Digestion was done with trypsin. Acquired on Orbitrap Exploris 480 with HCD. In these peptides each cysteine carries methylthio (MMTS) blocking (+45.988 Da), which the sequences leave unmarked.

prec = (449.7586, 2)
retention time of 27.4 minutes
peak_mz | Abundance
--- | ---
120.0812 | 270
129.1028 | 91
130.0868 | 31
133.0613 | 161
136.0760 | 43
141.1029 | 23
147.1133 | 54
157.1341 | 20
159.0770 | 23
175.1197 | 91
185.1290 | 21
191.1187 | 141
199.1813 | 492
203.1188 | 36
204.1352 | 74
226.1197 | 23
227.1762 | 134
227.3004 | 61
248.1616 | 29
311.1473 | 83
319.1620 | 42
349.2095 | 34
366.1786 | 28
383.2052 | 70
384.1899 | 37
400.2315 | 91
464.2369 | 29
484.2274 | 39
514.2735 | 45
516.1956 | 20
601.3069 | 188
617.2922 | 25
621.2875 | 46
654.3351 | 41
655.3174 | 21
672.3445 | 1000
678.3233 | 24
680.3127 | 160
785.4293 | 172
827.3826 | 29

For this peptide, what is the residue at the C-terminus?
Arginine, written R.

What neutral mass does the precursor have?
Applying (m/z − 1.00728) × 2 yields 897.503 Da.

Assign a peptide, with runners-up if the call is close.
IIASNPQR [secure]

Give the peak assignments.
- 672.3445: y6
- 199.1813: a2
- 601.3069: y5
- 785.4293: y7
- 227.1762: b2
- 400.2315: y3
- 175.1197: y1
- 383.2052: y3-NH3
- 514.2735: y4
- 654.3351: y6-H2O
- 226.1197: int. PQ
- 159.0770: int. AS
- 655.3174: y6-NH3
- 185.1290: int. IA
- 157.1341: int. IA-CO

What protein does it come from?
Caffeoylshikimate esterase (CSE, Q9C942), residues 222 to 229; number of other genes with the same peptide: 2.

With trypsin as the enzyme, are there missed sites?
It has none.

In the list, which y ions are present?
y1, y3, y4, y5, y6 and y7.